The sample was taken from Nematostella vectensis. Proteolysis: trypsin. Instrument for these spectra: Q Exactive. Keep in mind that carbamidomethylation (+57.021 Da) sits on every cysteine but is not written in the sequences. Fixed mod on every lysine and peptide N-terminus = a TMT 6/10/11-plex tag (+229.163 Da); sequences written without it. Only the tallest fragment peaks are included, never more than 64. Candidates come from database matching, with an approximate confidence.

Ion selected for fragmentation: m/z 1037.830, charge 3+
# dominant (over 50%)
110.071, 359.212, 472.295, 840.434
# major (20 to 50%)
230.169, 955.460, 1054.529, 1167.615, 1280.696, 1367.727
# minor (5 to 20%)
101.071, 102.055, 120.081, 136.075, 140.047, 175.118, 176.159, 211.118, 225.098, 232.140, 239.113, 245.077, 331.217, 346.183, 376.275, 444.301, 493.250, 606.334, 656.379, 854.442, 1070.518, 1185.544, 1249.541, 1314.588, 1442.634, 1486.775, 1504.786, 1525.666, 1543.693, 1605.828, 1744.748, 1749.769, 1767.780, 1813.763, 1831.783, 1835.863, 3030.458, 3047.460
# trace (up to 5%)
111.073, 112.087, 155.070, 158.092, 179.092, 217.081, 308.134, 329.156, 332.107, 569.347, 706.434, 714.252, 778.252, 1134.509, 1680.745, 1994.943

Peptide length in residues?
The peptide is 25 residues long.

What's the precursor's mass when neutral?
Neutral mass: 3110.468 Da; formula: (m/z − 1.00728) × 3.

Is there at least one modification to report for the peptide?
Yes. Mods: oxidation on M5.

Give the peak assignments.
175.118 is y1 +R; 232.140 is y2 +G; 346.183 is y3 +N; 493.250 is y4 +F; 606.334 is y5 +L; 840.434 is y7 +SF; 955.460 is y8 +D; 1054.529 is y9 +V; 1167.615 is y10 +L; 1280.696 is y11 +L; 1367.727 is y12 +S; 1504.786 is y13 +H; 1605.828 is y14 +T; 359.212 is b1 +E; 472.295 is b2 +L; 569.347 is b3 +P; 656.379 is b4 +S; 1134.509 is b8; 1249.541 is b9 +D; 1744.748 is b13; 1831.783 is b14 +S; 158.092 is y1-NH3; 329.156 is y3-NH3; 1486.775 is y13-H2O; 854.442 is b6-CH4SO; 1070.518 is b8-CH4SO; 1185.544 is b9-CH4SO; 1314.588 is b10-CH4SO; 1543.693 is b12-CH4SO; 1680.745 is b13-CH4SO; 1767.780 is b14-CH4SO; 1813.763 is b14-H2O; 331.217 is a1; 444.301 is a2; 211.118 is internal TH-CO; 217.081 is internal DT; 225.098 is internal HS; 239.113 is internal TH; 245.077 is internal DE; 332.107 is internal DTD; 101.071 is imm. Q; 102.055 is imm. E; 110.071 is imm. H; 112.087 is imm. R-NH3; 120.081 is imm. F; 230.169 is whole tag; 111.073 is imm. H 13C

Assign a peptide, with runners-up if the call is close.
* ELPSM(+15.99)DTDDEQTHSLLVDSFLFNGR	firm

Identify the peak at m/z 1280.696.
The peak at m/z 1280.696 comes from y11, that is, the last 11 residues (LLVDSFLFNGR), charge 1+.

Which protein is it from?
Sestrin (NEMVEDRAFT_v1g188161, A7SCG7), residues 111 to 135.

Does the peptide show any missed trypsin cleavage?
There are none.

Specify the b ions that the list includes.
b1, b2, b3, b4, b8, b9, b13 and b14.